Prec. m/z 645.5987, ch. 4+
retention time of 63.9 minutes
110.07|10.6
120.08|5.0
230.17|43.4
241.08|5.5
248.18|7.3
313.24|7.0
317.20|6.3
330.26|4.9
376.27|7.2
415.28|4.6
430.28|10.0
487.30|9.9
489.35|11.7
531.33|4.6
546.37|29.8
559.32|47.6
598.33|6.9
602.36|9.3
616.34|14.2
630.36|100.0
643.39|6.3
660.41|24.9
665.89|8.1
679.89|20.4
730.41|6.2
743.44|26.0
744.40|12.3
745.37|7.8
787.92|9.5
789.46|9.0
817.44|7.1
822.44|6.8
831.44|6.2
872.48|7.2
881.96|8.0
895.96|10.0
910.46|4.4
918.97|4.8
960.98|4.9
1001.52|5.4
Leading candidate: [TMT6plex]-SLEAIEEK[TMT6plex]ESSEENGK[TMT6plex]L [99%]
Formula: C102[13C]12H190N23[15N]3O40; Calculated monoisotopic mass: 2578.3946 Da; Backbone bonds with an ion: 15 of 16; Source protein: Inactive phospholipase C-like protein 1 (Plcl1, Q3USB7); Protein positions: 1080-1096; Species: Mus musculus
Fragment annotation:
489.35,y2
546.37,y3
660.41,y4
789.46,y5
918.97,y12^2+
317.20,b1
430.28,b2
559.32,b3
630.36,b4
743.44,b5
872.48,b6
1001.52,b7
679.89,b8^2+
744.40,b9^2+
787.92,b10^2+
831.44,b11^2+
895.96,b12^2+
643.39,y4-NH3
910.46,y12-NH3^2+
822.44,b11-H2O^2+
531.33,a3
602.36,a4
415.28,int GK[TMT6plex]
487.30,int EK[TMT6plex]
598.33,int EEK[TMT6plex]-H2O
616.34,int EEK[TMT6plex]
230.17,intact tag

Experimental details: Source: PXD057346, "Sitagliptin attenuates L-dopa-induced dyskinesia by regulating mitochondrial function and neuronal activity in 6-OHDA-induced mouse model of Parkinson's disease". The sample was obtained from Mus musculus. Sample details: run type: fraction series; material: striatum; mixed conditions: vehicle + L-dopa and sitagliptin + L-dopa; fraction: fraction 05. Proteolysis was carried out with trypsin. Recorded with HCD fragmentation (instrument: Orbitrap Exploris 240).